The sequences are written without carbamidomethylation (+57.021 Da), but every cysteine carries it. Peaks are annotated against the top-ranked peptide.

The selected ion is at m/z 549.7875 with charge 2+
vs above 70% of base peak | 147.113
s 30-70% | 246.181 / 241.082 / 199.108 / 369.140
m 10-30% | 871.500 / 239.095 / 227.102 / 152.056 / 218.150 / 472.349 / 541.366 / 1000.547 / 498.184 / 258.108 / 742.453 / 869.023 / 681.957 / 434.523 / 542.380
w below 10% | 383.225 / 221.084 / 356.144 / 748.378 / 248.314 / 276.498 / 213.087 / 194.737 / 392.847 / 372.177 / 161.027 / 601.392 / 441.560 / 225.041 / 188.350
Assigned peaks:
147.11 → y(1)
213.09 → a(2)
241.08 → b(2)
246.18 → y(2)
258.11 → EQ internal
369.14 → b(3)
372.18 → EEL internal
472.35 → y(4)
498.18 → b(4)
601.39 → y(5)
Likeliest peptide: [-17.0265]-QEQEELIVK, near certain, 99%
Modified residues: cyclisation to pyroglutamate on the N-terminus
Mass error: -0.0 ppm
Bond coverage: 6 of 8
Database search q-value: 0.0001
Protein: Myosin-2 (myo-2, P12845)
Protein's organism: Caenorhabditis elegans
Precursor neutral mass: 1097.560 Da
Residues the ladder does not order: Q1-E2

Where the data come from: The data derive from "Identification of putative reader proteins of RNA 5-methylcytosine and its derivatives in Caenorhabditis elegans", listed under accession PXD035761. The sample was sourced from Caenorhabditis elegans. Sample conditions: material: whole worm lysate, RNA bait pulldown; time: gravid adult; medium: NGM plates with E. coli HB101. Proteins were proteolysed with trypsin. The instrument in this experiment was Q Exactive. Peaks come from MaxQuant's processed lists, in which most multiply charged fragments are given as 1+.